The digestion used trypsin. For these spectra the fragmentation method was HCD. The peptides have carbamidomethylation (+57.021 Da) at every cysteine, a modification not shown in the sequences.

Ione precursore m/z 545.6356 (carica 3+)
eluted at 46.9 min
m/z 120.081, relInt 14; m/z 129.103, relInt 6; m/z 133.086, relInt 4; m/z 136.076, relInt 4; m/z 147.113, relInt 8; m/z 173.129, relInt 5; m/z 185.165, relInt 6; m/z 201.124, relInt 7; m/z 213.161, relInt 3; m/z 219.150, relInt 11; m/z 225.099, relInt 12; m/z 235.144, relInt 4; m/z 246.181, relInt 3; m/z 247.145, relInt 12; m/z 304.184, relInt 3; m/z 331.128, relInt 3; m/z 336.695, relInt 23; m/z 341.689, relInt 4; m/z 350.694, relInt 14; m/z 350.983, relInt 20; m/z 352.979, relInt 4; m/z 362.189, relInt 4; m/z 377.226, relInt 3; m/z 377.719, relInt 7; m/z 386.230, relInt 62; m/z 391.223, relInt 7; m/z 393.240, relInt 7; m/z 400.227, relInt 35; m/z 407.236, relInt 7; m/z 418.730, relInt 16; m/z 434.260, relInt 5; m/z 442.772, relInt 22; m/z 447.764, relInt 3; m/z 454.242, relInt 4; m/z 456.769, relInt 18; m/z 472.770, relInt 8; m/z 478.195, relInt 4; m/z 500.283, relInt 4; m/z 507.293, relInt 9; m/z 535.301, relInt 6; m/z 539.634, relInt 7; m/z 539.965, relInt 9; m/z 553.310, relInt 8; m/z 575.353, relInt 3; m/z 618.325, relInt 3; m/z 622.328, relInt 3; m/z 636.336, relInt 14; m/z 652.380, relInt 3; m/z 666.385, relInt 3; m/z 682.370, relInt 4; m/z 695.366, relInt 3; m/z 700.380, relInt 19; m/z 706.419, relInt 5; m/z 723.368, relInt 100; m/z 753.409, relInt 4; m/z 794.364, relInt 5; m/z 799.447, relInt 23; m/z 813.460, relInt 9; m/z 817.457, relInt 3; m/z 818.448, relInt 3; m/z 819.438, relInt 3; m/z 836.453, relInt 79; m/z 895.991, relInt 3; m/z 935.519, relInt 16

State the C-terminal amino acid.
Lysine (K).

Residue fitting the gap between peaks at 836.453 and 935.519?
The residue matching the gap of 99.066 is valine (V), residue mass 99.068.

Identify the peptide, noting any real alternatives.
SHKTVFVLSENFVK
Est. probability: 99%
Runners-up: none close

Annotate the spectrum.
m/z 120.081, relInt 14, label imm F; m/z 129.103, relInt 6, label y1-18; m/z 133.086, relInt 4, label ?; m/z 136.076, relInt 4, label ?; m/z 147.113, relInt 8, label y1; m/z 173.129, relInt 5, label int TV-28; m/z 185.165, relInt 6, label int VL-28; m/z 201.124, relInt 7, label int TV; m/z 213.161, relInt 3, label int VL; m/z 219.150, relInt 11, label int VF-28; m/z 225.099, relInt 12, label b2; m/z 235.144, relInt 4, label ?; m/z 246.181, relInt 3, label y2; m/z 247.145, relInt 12, label int VF; m/z 304.184, relInt 3, label ?; m/z 331.128, relInt 3, label int SEN; m/z 336.695, relInt 23, label ?; m/z 341.689, relInt 4, label b6-18^2; m/z 350.694, relInt 14, label b6^2; m/z 350.983, relInt 20, label ?; m/z 352.979, relInt 4, label ?; m/z 362.189, relInt 4, label y6^2; m/z 377.226, relInt 3, label ?; m/z 377.719, relInt 7, label ?; m/z 386.230, relInt 62, label ?; m/z 391.223, relInt 7, label b7-18^2; m/z 393.240, relInt 7, label ?; m/z 400.227, relInt 35, label b7^2; m/z 407.236, relInt 7, label ?; m/z 418.730, relInt 16, label y7^2; m/z 434.260, relInt 5, label ?; m/z 442.772, relInt 22, label ?; m/z 447.764, relInt 3, label b8-18^2; m/z 454.242, relInt 4, label b4; m/z 456.769, relInt 18, label b8^2; m/z 472.770, relInt 8, label ?; m/z 478.195, relInt 4, label int SENF; m/z 500.283, relInt 4, label b9^2; m/z 507.293, relInt 9, label y4; m/z 535.301, relInt 6, label b5-18; m/z 539.634, relInt 7, label precursor-18^3; m/z 539.965, relInt 9, label precursor-17^3; m/z 553.310, relInt 8, label b5; m/z 575.353, relInt 3, label ?; m/z 618.325, relInt 3, label y5-18; m/z 622.328, relInt 3, label ?; m/z 636.336, relInt 14, label y5; m/z 652.380, relInt 3, label ?; m/z 666.385, relInt 3, label ?; m/z 682.370, relInt 4, label b6-18; m/z 695.366, relInt 3, label b12^2; m/z 700.380, relInt 19, label b6; m/z 706.419, relInt 5, label ?; m/z 723.368, relInt 100, label y6; m/z 753.409, relInt 4, label ?; m/z 794.364, relInt 5, label ?; m/z 799.447, relInt 23, label b7; m/z 813.460, relInt 9, label ?; m/z 817.457, relInt 3, label ?; m/z 818.448, relInt 3, label y7-18; m/z 819.438, relInt 3, label ?; m/z 836.453, relInt 79, label y7; m/z 895.991, relInt 3, label ?; m/z 935.519, relInt 16, label y8

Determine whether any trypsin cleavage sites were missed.
1 found, after K3.

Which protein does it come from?
Toll-like receptor 2 (TLR2, O60603), residues 696 to 709.

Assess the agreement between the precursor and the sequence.
We calculate m/z 545.6349, so the error is +1.3 ppm.

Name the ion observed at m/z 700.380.
The ion observed at m/z 700.380 is b6. It represents the first 6 residues (SHKTVF), charge 1+.